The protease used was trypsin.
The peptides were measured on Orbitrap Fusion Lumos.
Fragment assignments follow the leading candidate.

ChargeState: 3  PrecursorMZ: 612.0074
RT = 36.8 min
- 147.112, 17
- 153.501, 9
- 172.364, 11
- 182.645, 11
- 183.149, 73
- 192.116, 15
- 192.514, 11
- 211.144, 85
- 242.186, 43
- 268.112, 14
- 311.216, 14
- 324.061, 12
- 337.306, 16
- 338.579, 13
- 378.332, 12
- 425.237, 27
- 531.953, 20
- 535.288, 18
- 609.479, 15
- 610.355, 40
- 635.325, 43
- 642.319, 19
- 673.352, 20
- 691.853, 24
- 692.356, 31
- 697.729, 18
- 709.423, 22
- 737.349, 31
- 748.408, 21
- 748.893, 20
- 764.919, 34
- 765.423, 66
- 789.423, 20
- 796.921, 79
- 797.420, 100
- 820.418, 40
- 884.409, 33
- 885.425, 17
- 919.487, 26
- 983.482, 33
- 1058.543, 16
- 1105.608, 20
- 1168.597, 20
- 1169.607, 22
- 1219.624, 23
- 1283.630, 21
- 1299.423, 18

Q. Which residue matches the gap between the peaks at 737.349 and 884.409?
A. The observed gap, 147.060, agrees with the residue mass of phenylalanine (F), 147.068.

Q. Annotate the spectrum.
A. 147.112 [y1 +K], 535.288 [y4 +M(+15.99)QL], 737.349 [y6 +SD], 884.409 [y7 +F], 983.482 [y8 +V], 1168.597 [y10 +GK], 1283.630 [y11 +D], 642.319 [y11^2], 691.853 [y12^2 +V], 796.921 [y14^2 +PL], 242.186 [b2 +IK], 673.352 [y6-CH4SO], 820.418 [y7-CH4SO], 919.487 [y8-CH4SO], 1219.624 [y11-CH4SO], 764.919 [y14-CH4SO^2], 425.237 [internal-PLVD], 610.355 [internal-PLVDGK], 692.356 [y12^2+i], 797.420 [y14^2+i], 1169.607 [y10+i]

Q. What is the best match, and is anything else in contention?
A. IKPLVDGKVFSDM(+15.99)QLK (0.99)

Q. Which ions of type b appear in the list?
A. b2.

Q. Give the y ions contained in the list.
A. y1, y4, y6, y7, y8, y10, y11, y12 and y14.

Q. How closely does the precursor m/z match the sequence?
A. Calculation gives m/z 612.0096, hence an error of -3.6 ppm.